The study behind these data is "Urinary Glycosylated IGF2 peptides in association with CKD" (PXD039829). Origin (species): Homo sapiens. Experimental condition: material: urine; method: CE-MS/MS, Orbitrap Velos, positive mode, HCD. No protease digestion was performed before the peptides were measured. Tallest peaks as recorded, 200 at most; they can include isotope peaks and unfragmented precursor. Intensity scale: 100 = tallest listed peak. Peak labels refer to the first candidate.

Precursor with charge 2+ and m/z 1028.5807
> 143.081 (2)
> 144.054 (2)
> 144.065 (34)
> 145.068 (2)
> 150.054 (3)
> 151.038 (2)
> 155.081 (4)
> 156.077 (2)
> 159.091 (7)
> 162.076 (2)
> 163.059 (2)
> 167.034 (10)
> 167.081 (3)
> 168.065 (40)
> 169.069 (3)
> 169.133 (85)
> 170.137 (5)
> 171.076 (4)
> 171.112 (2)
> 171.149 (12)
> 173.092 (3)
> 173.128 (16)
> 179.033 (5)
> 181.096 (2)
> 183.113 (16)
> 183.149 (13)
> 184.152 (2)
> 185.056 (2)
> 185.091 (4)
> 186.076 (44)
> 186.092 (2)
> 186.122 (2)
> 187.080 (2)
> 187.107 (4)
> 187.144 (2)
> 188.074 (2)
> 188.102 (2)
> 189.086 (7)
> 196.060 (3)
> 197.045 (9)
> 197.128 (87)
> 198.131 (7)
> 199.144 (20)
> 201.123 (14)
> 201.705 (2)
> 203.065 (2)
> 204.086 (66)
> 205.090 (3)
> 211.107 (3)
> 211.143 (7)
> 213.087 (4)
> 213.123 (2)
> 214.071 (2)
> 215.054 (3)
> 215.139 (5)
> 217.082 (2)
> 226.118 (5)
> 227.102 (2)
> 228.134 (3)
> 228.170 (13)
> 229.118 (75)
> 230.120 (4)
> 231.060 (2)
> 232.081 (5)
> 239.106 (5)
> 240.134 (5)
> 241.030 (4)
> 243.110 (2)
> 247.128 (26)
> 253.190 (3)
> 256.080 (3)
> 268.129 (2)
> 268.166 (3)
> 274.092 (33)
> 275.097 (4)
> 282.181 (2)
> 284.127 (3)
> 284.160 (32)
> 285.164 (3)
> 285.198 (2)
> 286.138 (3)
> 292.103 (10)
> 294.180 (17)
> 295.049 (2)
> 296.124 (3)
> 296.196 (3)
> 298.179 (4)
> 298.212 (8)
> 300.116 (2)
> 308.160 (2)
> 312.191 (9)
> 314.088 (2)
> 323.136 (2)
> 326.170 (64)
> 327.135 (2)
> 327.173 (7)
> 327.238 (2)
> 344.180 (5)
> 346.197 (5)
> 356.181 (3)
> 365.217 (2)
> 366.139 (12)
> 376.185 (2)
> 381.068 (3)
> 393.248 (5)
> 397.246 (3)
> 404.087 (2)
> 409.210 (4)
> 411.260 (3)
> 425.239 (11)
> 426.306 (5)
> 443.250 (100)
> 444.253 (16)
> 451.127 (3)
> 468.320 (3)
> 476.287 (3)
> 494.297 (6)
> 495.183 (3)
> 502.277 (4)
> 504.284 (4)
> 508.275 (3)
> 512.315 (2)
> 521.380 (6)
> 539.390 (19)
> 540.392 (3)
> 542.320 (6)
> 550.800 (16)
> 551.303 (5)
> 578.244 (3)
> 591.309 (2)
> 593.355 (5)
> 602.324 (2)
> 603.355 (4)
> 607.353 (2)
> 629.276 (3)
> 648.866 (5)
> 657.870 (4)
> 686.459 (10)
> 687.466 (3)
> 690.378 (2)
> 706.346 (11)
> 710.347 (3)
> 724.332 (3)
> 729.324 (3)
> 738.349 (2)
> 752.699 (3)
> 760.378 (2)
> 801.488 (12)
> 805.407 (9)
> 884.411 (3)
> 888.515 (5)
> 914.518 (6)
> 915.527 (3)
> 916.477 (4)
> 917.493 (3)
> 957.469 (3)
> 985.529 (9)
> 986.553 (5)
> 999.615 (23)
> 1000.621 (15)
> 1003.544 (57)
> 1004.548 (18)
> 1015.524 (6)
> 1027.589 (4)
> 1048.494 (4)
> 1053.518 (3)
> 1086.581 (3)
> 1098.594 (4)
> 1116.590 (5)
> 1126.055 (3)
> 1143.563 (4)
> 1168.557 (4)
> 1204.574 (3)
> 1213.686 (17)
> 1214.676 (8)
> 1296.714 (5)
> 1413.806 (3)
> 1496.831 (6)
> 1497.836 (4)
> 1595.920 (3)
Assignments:
171.149  a(2)
199.144  b(2)
229.118  y(2)-18
230.120  y(2)-18 13C
247.128  y(2)
294.180  internal-PIT-18
296.196  internal-VPV
298.212  b(3)
300.116  internal-SDP
312.191  internal-PIT
326.170  internal-DPI
327.173  internal-DPI 13C
327.238  internal-VVK
346.197  y(3)
376.185  internal-LFD
397.246  internal-VTVP
411.260  internal-PITV
425.239  y(4)-18
426.306  b(4)
443.250  y(4)
444.253  y(4) 13C
502.277  b(9)^2
504.284  internal-KLFD
521.380  b(5)-18
539.390  b(5)
540.392  b(5) 13C
542.320  y(5)
550.800  b(10)^2
551.303  b(10)^2 13C
607.353  b(11)^2
648.866  b(12)-18^2
657.870  b(12)^2
686.459  b(6)
687.466  b(6) 13C
801.488  b(7)
888.515  b(8)
985.529  b(9)-18
1003.544  b(9)
1004.548  b(9) 13C
1213.686  b(11)
1296.714  b(12)-18
1413.806  b(13)
1496.831  b(14)-18
1497.836  b(14)-18 13C
1595.920  b(15)-18
Possible sequences:
1) VVVKLFDSDPITVTVPVEV [firm]
Theoretical neutral mass: 2055.1504 Da | Mass error: -1.7 ppm | From protein: Clusterin (CLU, P10909) | Location: 405-423 | Measured neutral mass: 2055.147 Da | Order not fixed by the main ion series: E18-V19